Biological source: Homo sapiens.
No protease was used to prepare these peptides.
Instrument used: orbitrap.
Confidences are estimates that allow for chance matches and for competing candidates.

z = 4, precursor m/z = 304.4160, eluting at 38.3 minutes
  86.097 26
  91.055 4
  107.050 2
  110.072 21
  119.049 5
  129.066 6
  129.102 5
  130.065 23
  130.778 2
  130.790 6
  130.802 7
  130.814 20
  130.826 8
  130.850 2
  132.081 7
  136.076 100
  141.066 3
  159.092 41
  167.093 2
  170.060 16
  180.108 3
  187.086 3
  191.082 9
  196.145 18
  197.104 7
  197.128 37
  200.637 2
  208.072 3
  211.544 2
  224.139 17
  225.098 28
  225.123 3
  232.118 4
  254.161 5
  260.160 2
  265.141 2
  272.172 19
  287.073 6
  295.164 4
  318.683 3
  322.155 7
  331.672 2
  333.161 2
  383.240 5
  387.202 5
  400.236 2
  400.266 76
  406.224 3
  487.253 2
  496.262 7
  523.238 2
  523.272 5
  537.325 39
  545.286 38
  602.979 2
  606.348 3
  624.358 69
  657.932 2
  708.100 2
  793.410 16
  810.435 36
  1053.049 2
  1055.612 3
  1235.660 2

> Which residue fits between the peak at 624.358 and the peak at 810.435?
It works out to 186.077, which fits tryptophan (W) (residue mass 186.079).

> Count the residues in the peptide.
Residues: 9.

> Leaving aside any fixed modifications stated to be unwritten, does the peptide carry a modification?
None to report.

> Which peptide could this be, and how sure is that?
QLYWSHPRK (high)

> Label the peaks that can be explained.
imm. L/I at 86.097, imm. H at 110.072, y1-H2O+ at 129.102, imm. Y at 136.076, imm. W at 159.092, int SH-CO at 197.104, y3++ at 200.637, b2-H2O+ at 224.139, int SH at 225.098, b2-NH3+ at 225.123, int PR at 254.161, y3-NH3+ at 383.240, b3-H2O+ at 387.202, y3+ at 400.266, y7++ at 487.253, y4+ at 537.325, y5-H2O+ at 606.348, y5+ at 624.358, y6-NH3+ at 793.410, y6+ at 810.435

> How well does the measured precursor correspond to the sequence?
Error -0.6 ppm vs. calculated m/z 304.4162.

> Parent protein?
Small ribosomal subunit protein uS14 (RPS29, P62273), residues 5 to 13.

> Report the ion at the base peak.
The peak at m/z 136.076 comes from imm. Y, that is, the immonium ion of tyrosine.